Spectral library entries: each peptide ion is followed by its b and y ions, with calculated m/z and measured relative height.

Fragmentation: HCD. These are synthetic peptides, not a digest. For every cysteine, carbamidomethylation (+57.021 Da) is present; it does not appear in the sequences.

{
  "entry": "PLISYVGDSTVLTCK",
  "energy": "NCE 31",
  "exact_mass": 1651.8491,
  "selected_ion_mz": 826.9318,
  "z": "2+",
  "mz_values": [147.113, 211.144, 307.143, 324.228, 408.191, 411.260, 521.275, 574.324, 620.344, 673.392, 721.391, 730.413, 808.423, 845.440, 923.450, 932.472, 980.472, 1033.520, 1079.540, 1132.589, 1242.604, 1329.635, 1442.720, 1555.804],
  "intensity_values": [4, 100, 16, 23, 26, 16, 26, 11, 8, 7, 4, 1, 17, 3, 8, 1, 61, 1, 34, 1, 17, 39, 17, 3],
  "label": ["y1", "b2", "y2", "b3", "y3", "b4", "y4", "b5", "y5", "b6", "y6", "b7", "y7", "b8", "y8", "b9", "y9", "b10", "y10", "b11", "y11", "y12", "y13", "y14"]
}

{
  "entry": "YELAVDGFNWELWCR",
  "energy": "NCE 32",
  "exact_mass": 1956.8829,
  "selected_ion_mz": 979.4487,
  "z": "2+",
  "mz_values": [175.119, 293.113, 335.150, 406.197, 477.234, 521.229, 576.303, 634.313, 763.356, 949.435, 1063.478, 1210.546, 1267.568, 1382.595, 1481.663, 1552.700, 1665.784],
  "intensity_values": [9, 100, 19, 47, 21, 26, 2, 25, 21, 21, 32, 15, 68, 93, 43, 27, 9],
  "label": ["y1", "b2", "y2", "b3", "b4", "y3", "b5", "y4", "y5", "y6", "y7", "y8", "y9", "y10", "y11", "y12", "y13"]
}

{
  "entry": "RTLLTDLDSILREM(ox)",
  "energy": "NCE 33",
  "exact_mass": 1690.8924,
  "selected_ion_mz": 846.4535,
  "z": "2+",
  "mz_values": [166.053, 258.156, 295.096, 371.240, 451.197, 484.324, 508.275, 585.372, 699.409, 700.399, 763.930, 764.397, 813.483, 879.424, 928.510, 992.508, 1015.542, 1107.535, 1128.626, 1208.583, 1241.710, 1535.799],
  "intensity_values": [6, 3, 4, 4, 3, 3, 2, 3, 23, 100, 26, 53, 5, 3, 94, 26, 9, 4, 9, 3, 6, 2],
  "label": ["y1", "b2", "y2", "b3", "y3", "b4", "b9^2", "b5", "b12^2", "b6", "b13^2", "y6", "b7", "y7", "b8", "y8", "b9", "y9", "b10", "y10", "b11", "y13"]
}

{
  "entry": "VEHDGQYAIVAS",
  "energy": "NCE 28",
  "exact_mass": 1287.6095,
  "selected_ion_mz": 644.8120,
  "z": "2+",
  "mz_values": [106.050, 177.087, 276.155, 366.177, 389.239, 415.177, 450.696, 481.204, 507.238, 538.226, 556.772, 666.284, 829.348, 900.385, 1013.469, 1112.537],
  "intensity_values": [7, 33, 12, 3, 2, 9, 71, 3, 45, 1, 11, 10, 13, 85, 100, 22],
  "label": ["y1", "y2", "y3", "b3", "y4", "b7^2", "b8^2", "b4", "b9^2", "b5", "b10^2", "b6", "b7", "b8", "b9", "b10"]
}

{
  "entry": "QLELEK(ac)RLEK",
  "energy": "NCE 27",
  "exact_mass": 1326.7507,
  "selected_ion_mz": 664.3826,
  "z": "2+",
  "mz_values": [147.113, 242.150, 276.155, 371.193, 389.239, 479.290, 484.277, 543.811, 545.341, 591.330, 600.353, 613.319, 715.446, 844.489, 957.573, 1086.615, 1181.652, 1199.699],
  "intensity_values": [41, 41, 16, 37, 7, 19, 4, 32, 13, 60, 35, 7, 46, 45, 59, 100, 43, 13],
  "label": ["y1", "b2", "y2", "b3", "y3", "y7^2", "b4", "y8^2", "y4", "b9^2", "y9^2", "b5", "y5", "y6", "y7", "y8", "b9", "y9"]
}

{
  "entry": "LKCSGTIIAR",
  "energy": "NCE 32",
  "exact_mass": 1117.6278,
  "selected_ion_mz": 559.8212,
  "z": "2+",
  "mz_values": [175.119, 242.186, 246.156, 359.240, 402.217, 439.232, 472.324, 503.279, 573.372, 630.393, 717.425, 877.456, 1005.551],
  "intensity_values": [5, 13, 3, 3, 9, 2, 2, 28, 3, 10, 31, 100, 2],
  "label": ["y1", "b2", "y2", "y3", "b3", "y8^2", "y4", "y9^2", "y5", "y6", "y7", "y8", "y9"]
}

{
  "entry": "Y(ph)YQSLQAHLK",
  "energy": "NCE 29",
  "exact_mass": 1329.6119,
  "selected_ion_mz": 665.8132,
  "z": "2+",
  "mz_values": [147.113, 260.197, 397.256, 407.100, 462.767, 468.293, 535.159, 544.298, 596.352, 622.191, 709.436, 796.468, 924.526, 1071.430, 1184.514],
  "intensity_values": [20, 16, 17, 25, 25, 25, 22, 17, 40, 15, 25, 100, 33, 10, 13],
  "label": ["y1", "y2", "y3", "b2", "y8^2", "y4", "b3", "y9^2", "y5", "b4", "y6", "y7", "y8", "b8", "b9"]
}

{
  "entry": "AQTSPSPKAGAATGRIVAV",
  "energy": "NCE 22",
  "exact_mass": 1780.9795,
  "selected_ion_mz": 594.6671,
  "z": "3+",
  "mz_values": [118.086, 189.123, 200.103, 301.151, 358.227, 388.183, 393.745, 498.759, 534.278, 584.801, 605.867, 614.398, 649.383, 697.909, 715.446, 741.425, 747.905, 786.483, 791.949, 797.439, 832.958],
  "intensity_values": [4, 7, 38, 10, 1, 7, 2, 2, 2, 2, 4, 5, 2, 62, 6, 32, 2, 3, 100, 10, 8],
  "label": ["y1", "y2", "b2", "b3", "y7^2", "b4", "y8^2", "b11^2", "b12^2", "b13^2", "y13^2", "y6", "y14^2", "y15^2", "y7", "y16^2", "b16^2", "y8", "y17^2", "b17^2", "b18^2"]
}

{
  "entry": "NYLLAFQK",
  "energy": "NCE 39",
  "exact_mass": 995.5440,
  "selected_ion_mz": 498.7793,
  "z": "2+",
  "mz_values": [147.113, 275.171, 278.114, 391.198, 422.240, 493.277, 606.361, 719.445],
  "intensity_values": [63, 65, 75, 56, 93, 100, 96, 41],
  "label": ["y1", "y2", "b2", "b3", "y3", "y4", "y5", "y6"]
}

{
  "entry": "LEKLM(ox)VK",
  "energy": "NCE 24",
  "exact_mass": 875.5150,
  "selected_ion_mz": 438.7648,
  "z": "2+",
  "mz_values": [147.113, 243.134, 246.181, 316.178, 317.701, 371.229, 382.223, 393.217, 484.313, 506.301, 631.348, 634.396, 730.417, 763.438],
  "intensity_values": [18, 50, 9, 1, 28, 4, 22, 10, 5, 35, 8, 100, 10, 37],
  "label": ["y1", "b2", "y2", "b5^2", "y5^2", "b3", "y6^2", "y3", "b4", "y4", "b5", "y5", "b6", "y6"]
}

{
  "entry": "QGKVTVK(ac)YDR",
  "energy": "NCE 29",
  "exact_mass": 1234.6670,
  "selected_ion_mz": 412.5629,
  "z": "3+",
  "mz_values": [175.119, 227.108, 290.146, 312.161, 361.695, 413.251, 453.209, 514.298, 525.801, 554.311, 613.367, 623.315, 722.383, 823.431, 922.499],
  "intensity_values": [37, 3, 22, 15, 3, 3, 100, 2, 1, 1, 18, 91, 18, 19, 9],
  "label": ["y1", "y3^2", "y2", "y4^2", "y5^2", "b4", "y3", "b5", "y8^2", "y9^2", "b6", "y4", "y5", "y6", "y7"]
}

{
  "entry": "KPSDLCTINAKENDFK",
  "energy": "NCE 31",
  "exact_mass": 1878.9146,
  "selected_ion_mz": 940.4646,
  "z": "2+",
  "mz_values": [147.113, 226.155, 294.181, 409.208, 428.214, 523.251, 541.298, 652.294, 701.329, 736.364, 780.389, 784.375, 793.878, 802.376, 827.891, 851.426, 867.412, 876.417, 915.460, 965.469, 1029.503, 1078.553, 1100.541, 1179.600, 1228.635, 1339.631, 1452.715, 1567.742, 1586.748, 1654.774],
  "intensity_values": [19, 50, 69, 12, 19, 31, 25, 31, 19, 19, 25, 12, 38, 12, 19, 25, 25, 100, 38, 50, 12, 25, 25, 31, 12, 50, 25, 12, 19, 19],
  "label": ["y1", "b2", "y2", "y3", "b4", "y4", "b5", "y5", "b6", "b13^2", "y6", "y13^2", "b14^2", "b7", "y14^2", "y7", "b15^2", "y15^2", "b8", "y8", "b9", "y9", "b10", "y10", "b11", "y11", "y12", "y13", "b14", "y14"]
}